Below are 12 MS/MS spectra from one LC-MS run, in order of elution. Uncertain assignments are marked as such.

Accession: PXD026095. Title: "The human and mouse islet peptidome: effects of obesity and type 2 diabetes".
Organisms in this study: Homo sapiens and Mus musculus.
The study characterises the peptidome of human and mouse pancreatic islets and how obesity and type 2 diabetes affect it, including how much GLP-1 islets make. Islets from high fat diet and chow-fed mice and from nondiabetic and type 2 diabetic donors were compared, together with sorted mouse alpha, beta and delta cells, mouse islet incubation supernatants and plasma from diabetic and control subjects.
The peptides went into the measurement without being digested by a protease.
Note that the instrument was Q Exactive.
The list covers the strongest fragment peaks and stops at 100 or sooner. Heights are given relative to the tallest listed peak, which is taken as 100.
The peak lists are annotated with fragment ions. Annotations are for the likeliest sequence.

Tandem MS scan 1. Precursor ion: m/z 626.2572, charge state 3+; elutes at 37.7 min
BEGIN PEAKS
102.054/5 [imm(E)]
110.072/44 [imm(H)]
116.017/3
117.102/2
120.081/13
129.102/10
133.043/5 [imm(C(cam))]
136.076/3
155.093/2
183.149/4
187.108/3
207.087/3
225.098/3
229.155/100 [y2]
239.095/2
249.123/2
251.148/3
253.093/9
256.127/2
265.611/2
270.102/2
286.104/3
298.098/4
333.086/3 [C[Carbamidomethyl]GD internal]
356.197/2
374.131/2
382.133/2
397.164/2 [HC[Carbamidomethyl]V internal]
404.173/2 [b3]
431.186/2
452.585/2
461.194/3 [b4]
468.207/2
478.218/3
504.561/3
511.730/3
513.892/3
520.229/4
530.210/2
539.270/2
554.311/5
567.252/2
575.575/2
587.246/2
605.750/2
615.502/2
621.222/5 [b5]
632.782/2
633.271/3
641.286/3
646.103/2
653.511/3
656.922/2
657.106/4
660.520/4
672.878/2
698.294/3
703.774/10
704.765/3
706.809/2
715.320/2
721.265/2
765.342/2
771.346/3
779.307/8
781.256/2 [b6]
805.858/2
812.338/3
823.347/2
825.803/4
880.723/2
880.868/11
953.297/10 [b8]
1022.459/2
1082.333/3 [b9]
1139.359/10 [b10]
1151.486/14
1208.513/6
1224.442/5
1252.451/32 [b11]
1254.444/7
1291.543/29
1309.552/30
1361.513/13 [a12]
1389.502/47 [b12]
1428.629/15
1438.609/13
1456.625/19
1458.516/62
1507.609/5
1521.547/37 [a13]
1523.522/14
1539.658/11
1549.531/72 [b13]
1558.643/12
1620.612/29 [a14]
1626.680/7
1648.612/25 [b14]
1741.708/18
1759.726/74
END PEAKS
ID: RC[Carbamidomethyl]SGC[Carbamidomethyl]C[Carbamidomethyl]GDEGLHC[Carbamidomethyl]VPI (99%)
Error: +0.7 ppm
Bonds covered: 11 of 15
Source protein: Placenta growth factor (Pgf, P49764)
Position in protein: 78-93
Neutral mass: 1875.750 Da

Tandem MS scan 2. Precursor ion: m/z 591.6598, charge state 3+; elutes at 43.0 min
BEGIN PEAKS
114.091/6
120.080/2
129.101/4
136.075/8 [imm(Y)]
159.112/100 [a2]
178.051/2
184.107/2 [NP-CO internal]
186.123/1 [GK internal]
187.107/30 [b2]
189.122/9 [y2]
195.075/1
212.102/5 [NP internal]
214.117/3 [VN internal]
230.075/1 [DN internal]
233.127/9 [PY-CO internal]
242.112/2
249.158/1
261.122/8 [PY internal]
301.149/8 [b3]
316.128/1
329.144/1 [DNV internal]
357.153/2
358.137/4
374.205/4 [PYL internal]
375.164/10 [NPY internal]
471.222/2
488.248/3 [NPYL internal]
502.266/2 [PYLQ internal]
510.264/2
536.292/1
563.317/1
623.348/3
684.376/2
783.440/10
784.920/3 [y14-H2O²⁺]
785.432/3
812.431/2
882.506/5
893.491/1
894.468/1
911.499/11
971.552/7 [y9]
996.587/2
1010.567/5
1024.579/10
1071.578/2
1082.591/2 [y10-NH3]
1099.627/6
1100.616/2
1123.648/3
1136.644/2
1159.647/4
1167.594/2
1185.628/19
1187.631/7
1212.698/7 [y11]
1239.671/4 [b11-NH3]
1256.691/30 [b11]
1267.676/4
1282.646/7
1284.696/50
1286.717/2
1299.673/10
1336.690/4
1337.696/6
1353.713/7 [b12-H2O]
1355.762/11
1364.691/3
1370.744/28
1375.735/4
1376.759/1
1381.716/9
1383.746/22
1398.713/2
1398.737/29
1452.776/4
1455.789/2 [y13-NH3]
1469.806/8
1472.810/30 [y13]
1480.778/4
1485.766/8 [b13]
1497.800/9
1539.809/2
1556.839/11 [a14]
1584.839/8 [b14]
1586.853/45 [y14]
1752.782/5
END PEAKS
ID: SVNPYLQGKRLDNVVA (99%)
Error: -0.3 ppm
Bonds covered: 7 of 15
Source protein: Neuroendocrine protein 7B2 (Scg5, P12961)
Position in protein: 182-197
Neutral mass: 1771.958 Da

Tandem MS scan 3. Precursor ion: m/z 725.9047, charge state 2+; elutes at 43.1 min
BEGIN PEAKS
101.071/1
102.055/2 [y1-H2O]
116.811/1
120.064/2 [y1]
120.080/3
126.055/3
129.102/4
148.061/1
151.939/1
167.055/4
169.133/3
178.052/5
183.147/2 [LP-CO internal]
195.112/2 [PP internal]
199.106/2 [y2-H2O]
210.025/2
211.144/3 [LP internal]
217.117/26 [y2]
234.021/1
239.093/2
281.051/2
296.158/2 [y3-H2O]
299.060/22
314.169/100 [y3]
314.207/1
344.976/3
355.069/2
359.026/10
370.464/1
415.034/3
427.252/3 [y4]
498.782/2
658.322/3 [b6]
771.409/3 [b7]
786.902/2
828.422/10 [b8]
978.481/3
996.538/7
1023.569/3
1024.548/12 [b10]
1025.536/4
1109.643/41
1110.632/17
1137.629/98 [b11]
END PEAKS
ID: VRSSNNLGPVLPPT (99%)
Error: +0.6 ppm
Bonds covered: 7 of 13
Source protein: Islet amyloid polypeptide (Iapp, P12968)
Position in protein: 54-67
Neutral mass: 1449.795 Da

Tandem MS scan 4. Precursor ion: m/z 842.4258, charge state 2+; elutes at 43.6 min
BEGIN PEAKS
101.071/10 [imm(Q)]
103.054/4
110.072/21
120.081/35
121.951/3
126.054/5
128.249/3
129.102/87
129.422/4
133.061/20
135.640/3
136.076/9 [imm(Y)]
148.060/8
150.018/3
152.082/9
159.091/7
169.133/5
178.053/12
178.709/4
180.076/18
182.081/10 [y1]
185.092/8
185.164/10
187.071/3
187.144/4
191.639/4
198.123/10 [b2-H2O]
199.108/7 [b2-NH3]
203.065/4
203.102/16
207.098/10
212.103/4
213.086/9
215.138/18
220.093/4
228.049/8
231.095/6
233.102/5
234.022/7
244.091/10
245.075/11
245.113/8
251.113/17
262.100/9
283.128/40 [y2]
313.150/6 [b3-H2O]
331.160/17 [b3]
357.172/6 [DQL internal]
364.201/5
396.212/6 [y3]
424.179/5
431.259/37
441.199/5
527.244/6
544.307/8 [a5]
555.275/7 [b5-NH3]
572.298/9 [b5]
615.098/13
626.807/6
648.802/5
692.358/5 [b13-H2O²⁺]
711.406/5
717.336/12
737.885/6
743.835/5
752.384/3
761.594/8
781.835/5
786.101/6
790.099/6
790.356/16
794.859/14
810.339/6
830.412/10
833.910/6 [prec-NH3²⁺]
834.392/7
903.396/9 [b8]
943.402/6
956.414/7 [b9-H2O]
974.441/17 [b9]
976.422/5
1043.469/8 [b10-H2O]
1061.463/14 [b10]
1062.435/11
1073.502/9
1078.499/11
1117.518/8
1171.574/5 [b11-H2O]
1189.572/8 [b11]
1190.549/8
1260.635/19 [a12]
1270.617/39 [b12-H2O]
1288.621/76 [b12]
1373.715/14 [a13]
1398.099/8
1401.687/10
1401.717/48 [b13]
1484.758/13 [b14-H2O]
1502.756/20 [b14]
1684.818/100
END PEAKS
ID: SKDQLSEDASKVITY (98%)
Error: +0.4 ppm
Bonds covered: 9 of 14
Source protein: Secretogranin-2 (Scg2, Q03517)
Position in protein: 301-315
Neutral mass: 1682.837 Da

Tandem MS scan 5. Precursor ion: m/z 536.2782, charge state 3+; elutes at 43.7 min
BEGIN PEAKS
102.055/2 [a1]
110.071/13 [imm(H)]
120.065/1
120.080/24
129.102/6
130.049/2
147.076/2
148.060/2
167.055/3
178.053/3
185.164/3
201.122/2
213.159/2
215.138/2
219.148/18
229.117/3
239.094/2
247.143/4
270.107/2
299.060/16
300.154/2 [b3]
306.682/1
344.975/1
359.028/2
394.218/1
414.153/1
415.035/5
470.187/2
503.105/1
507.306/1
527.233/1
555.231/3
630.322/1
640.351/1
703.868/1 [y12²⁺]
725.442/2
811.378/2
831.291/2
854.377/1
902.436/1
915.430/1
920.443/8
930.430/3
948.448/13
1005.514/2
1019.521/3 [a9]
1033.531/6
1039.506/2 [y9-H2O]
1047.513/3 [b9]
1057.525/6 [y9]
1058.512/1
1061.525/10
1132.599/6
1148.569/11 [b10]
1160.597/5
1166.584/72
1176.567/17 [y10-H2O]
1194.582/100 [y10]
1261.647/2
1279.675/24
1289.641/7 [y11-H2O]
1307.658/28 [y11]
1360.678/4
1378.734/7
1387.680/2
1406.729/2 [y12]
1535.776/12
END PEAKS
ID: EAVLHDPERTQLQA (85%); else none of these (15%)
Error: +1.0 ppm
Bonds covered: 6 of 13
Source protein: Zinc finger protein 571 (Zfp790, Q80ZX2)
Position in protein: 594-607
Neutral mass: 1605.813 Da

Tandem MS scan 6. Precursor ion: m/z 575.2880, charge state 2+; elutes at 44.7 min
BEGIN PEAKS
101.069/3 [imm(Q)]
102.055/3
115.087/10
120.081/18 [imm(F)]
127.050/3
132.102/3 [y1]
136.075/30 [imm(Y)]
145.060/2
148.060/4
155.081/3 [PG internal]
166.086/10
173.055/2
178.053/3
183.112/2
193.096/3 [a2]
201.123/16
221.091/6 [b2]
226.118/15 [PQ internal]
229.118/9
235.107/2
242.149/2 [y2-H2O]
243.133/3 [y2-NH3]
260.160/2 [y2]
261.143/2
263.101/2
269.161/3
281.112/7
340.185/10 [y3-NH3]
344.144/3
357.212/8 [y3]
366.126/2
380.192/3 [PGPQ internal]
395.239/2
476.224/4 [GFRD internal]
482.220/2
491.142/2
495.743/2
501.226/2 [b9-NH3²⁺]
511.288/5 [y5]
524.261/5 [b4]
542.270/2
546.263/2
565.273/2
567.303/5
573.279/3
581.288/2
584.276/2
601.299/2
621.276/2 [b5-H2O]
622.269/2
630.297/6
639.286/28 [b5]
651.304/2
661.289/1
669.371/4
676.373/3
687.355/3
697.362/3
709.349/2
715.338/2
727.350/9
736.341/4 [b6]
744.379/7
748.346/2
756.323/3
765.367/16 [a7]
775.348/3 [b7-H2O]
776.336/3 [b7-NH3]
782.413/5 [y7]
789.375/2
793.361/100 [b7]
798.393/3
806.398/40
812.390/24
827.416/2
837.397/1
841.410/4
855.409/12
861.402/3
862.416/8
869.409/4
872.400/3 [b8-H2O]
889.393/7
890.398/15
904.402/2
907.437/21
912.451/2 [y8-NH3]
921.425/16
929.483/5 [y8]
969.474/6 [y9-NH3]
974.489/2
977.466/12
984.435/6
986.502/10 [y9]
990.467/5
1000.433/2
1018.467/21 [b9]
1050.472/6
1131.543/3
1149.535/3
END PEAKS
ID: YGFRDPGPQL (99%)
Error: -0.0 ppm
Bonds covered: 9 of 9
Source protein: Chromogranin-A (Chga, P26339)
Position in protein: 393-402
Neutral mass: 1148.561 Da

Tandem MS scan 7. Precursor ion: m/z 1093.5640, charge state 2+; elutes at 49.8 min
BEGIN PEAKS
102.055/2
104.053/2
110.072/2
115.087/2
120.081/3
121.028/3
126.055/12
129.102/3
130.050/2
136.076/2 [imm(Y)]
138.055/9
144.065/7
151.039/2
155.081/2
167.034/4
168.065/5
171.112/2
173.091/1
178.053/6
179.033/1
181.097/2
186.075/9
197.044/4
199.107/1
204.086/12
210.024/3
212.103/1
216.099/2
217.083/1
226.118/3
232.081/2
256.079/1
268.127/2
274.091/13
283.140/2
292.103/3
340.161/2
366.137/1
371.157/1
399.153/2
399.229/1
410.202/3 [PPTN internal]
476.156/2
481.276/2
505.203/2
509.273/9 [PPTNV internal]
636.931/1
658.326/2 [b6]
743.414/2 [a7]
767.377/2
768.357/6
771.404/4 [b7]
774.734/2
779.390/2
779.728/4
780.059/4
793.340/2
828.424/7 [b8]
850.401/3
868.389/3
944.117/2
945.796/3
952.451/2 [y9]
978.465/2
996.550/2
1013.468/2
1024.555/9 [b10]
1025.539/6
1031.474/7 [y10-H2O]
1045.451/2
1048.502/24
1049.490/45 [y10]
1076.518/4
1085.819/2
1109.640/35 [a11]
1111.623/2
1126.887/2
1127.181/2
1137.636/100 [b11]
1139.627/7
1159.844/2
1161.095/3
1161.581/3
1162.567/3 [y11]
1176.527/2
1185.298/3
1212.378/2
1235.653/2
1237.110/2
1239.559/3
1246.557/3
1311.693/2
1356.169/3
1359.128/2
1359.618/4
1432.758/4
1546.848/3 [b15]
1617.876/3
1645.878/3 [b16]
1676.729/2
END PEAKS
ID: VRSSNNLGPVLPPTNVGSNTY (90%)
Error: +0.3 ppm
Bonds covered: 8 of 20
Source protein: Islet amyloid polypeptide (Iapp, P12968)
Position in protein: 54-74
Neutral mass: 2185.113 Da

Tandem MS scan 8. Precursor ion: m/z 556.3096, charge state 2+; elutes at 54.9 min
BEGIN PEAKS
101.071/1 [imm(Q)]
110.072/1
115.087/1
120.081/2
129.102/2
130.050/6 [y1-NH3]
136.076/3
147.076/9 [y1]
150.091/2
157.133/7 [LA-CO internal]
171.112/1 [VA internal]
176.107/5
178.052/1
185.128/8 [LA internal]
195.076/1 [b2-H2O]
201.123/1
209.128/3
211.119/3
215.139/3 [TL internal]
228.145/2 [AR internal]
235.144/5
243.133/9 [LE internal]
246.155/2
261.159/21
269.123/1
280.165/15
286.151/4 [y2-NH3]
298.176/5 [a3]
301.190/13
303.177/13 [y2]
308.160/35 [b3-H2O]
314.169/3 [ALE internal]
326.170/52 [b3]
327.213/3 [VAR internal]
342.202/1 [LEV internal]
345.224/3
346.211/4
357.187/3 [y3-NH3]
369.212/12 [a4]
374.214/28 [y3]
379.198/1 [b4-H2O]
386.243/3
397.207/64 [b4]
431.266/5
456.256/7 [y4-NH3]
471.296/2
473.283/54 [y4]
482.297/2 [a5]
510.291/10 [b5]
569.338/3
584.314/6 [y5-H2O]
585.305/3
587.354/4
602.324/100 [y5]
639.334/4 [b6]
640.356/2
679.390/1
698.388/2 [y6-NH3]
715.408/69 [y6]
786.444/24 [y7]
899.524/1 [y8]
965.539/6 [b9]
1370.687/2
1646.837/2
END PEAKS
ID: [Gln->pyro-Glu]-QTLALEVARQ (99%)
Error: +1.2 ppm
Bonds covered: 8 of 9
Source protein: Insulin-1 (Ins1, P01325)
Position in protein: 76-85
Neutral mass: 1110.605 Da

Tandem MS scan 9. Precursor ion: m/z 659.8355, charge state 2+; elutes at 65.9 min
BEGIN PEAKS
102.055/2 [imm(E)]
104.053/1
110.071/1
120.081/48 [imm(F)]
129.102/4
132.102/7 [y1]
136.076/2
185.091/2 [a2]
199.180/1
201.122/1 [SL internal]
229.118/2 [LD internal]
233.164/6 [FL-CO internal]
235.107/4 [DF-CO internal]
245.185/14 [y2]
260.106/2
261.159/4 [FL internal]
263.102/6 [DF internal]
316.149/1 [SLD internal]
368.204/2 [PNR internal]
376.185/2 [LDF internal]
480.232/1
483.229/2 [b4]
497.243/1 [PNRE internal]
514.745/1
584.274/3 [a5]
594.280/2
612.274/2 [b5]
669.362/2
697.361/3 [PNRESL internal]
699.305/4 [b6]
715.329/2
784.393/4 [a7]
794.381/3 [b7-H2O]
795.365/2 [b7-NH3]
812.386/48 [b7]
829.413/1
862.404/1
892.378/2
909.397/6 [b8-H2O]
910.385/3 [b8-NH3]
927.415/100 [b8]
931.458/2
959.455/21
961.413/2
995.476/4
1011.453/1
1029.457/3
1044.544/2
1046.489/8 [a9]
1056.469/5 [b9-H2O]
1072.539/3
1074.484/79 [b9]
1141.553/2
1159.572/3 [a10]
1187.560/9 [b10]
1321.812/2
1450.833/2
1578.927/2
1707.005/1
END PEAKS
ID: DPNRESLDFLL (98%)
Error: -0.0 ppm
Bonds covered: 7 of 10
Source protein: Islet amyloid polypeptide (Iapp, P12968)
Position in protein: 82-92
Neutral mass: 1317.656 Da

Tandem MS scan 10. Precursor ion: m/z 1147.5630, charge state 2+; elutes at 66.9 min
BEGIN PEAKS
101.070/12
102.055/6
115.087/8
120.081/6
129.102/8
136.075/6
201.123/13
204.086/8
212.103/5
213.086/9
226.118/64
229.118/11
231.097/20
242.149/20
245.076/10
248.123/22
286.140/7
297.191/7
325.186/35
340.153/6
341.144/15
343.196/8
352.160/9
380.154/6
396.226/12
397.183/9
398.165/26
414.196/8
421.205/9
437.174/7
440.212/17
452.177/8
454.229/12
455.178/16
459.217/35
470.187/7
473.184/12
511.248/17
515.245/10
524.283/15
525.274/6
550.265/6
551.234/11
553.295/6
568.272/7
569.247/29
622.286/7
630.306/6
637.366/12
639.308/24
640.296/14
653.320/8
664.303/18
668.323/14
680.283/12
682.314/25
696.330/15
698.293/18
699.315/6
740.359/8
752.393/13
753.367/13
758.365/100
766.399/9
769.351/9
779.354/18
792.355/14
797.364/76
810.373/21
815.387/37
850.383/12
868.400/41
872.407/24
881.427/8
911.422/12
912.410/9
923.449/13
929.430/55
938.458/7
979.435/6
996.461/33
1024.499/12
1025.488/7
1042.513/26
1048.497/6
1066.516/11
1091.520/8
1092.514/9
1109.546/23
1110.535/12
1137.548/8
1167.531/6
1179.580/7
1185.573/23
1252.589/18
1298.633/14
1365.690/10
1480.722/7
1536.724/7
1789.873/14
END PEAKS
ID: no reliable match
Neutral mass: 2293.111 Da

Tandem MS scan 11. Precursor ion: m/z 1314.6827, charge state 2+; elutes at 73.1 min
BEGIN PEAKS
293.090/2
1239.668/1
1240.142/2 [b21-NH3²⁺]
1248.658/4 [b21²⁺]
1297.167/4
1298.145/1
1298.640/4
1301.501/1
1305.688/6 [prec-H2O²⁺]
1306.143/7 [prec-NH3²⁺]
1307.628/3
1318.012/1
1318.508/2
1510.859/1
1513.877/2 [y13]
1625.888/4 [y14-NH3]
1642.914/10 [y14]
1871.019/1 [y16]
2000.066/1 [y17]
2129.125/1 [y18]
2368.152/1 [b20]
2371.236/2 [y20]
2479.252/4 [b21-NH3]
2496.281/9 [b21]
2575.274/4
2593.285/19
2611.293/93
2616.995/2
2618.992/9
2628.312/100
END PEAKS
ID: QELEEELDEAVERSLQSILRKN (90%)
Error: +4.0 ppm
Bonds covered: 8 of 21
Source protein: Neuroendocrine convertase 2 (Pcsk2, P21661)
Position in protein: 616-637
Neutral mass: 2627.351 Da

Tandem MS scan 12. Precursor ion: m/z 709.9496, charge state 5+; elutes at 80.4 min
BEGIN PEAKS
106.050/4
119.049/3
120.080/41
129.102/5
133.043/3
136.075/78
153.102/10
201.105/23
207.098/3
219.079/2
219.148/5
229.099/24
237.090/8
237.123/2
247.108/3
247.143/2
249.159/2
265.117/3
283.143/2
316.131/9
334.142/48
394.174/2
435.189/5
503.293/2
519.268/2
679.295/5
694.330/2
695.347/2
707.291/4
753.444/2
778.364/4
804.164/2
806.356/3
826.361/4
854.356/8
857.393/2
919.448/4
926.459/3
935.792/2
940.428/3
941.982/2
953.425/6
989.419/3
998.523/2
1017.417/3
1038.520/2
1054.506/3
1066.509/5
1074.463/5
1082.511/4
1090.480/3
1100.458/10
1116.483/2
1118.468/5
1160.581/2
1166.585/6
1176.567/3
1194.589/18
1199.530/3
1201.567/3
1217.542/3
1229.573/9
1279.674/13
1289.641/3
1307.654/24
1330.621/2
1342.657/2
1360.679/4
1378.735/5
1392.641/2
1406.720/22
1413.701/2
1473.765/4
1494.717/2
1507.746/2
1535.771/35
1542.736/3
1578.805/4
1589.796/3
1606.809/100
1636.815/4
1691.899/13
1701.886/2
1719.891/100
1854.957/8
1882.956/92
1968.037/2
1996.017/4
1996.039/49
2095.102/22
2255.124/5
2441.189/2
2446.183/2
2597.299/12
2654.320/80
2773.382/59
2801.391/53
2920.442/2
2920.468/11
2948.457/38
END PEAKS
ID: unassigned
Neutral mass: 3544.712 Da